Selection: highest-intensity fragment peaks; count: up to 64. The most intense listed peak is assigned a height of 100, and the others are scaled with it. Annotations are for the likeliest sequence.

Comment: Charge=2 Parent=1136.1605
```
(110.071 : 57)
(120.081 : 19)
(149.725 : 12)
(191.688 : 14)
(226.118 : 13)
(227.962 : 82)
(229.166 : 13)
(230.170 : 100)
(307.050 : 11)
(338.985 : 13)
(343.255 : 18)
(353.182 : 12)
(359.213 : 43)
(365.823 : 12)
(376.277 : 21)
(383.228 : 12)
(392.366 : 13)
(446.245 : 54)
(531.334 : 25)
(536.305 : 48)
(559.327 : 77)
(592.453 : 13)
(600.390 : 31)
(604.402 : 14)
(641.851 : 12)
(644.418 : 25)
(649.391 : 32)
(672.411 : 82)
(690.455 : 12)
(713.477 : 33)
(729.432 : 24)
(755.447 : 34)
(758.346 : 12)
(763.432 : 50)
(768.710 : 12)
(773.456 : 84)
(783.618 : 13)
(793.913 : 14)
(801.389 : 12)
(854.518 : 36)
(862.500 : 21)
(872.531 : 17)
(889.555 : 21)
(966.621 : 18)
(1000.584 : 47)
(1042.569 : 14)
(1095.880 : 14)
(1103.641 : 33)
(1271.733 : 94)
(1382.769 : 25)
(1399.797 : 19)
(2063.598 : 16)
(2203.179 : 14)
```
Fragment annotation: 376.277 is y1; 536.305 is y2; 649.391 is y3; 763.432 is y4; 862.500 is y5; 1103.641 is y8; 1271.733 is y10; 1399.797 is y11; 359.213 is b1; 446.245 is b2; 559.327 is b3; 672.411 is b4; 773.456 is b5; 872.531 is b6; 1000.584 is b7; 1382.769 is y11-17; 755.447 is b5-18; 854.518 is b6-18; 531.334 is a3; 644.418 is a4; 226.118 is int. QP; 230.170 is whole tag
Interpretation: (tmt)-ESLLTVQPAGALVNLC(cam)K(tmt) - 0.99
Mods: a TMT 6/10/11-plex tag on the N-terminus, carbamidomethylation on C16 and a TMT 6/10/11-plex tag on K17
Chemical formula: C95[13C]8H177N23[15N]2O29S
Calculated mass: 2270.3074 Da
Explained intensity: 62%
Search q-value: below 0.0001
Taxon: Drosophila melanogaster
Observed mass: 2270.306 Da

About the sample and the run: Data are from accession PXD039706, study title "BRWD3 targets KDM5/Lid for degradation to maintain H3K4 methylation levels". Derived from Drosophila melanogaster. Experimental condition: material: embryos; time: 18-24 h after egg laying; extract: anti-HA immunoprecipitation; mixed conditions: BRWD3-HA IP and Oregon-R control IP, 3 replicates each. The digest was prepared with trypsin. The mass spectrometer used was Orbitrap Fusion, with HCD as the fragmentation method.